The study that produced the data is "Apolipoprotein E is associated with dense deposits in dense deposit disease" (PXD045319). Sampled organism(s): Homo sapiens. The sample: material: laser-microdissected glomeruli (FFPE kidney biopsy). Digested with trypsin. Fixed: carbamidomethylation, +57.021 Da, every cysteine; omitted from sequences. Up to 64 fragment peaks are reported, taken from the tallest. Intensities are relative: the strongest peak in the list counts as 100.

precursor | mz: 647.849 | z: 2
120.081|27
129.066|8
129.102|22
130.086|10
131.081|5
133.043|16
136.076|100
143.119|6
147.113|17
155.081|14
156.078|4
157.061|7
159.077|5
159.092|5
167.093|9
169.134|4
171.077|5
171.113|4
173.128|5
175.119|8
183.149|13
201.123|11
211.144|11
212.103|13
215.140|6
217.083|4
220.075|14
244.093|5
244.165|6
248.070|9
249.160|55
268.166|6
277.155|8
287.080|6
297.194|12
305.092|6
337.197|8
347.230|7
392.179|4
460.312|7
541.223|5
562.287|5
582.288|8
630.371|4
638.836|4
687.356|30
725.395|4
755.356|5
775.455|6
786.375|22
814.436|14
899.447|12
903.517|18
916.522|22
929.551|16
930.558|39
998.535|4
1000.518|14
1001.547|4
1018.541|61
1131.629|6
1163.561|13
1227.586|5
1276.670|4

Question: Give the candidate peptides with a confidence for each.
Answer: YLDGAESVLTVK, 0.99

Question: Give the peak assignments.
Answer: 147.113 [y1] | 347.230 [y3] | 460.312 [y4] | 775.455 [y7] | 903.517 [y9] | 1018.541 [y10] | 1131.629 [y11] | 277.155 [b2] | 392.179 [b3] | 129.102 [y1-H2O] | 130.086 [y1-NH3] | 1000.518 [y10-H2O] | 249.160 [a2] | 638.836 [precursor-H2O++] | 244.093 [int(DGA)] | 136.076 [imm. Y]

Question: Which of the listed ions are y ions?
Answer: y1, y3, y4, y7, y9, y10 and y11.

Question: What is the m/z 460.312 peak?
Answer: The ion observed at m/z 460.312 is y4. It represents the last 4 residues (LTVK), charge 1+.

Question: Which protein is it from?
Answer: Adhesion G protein-coupled receptor F5 (ADGRF5, Q8IZF2), residues 522 to 533.

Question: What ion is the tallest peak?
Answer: For m/z 136.076, the assignment is imm. Y: the immonium ion of tyrosine.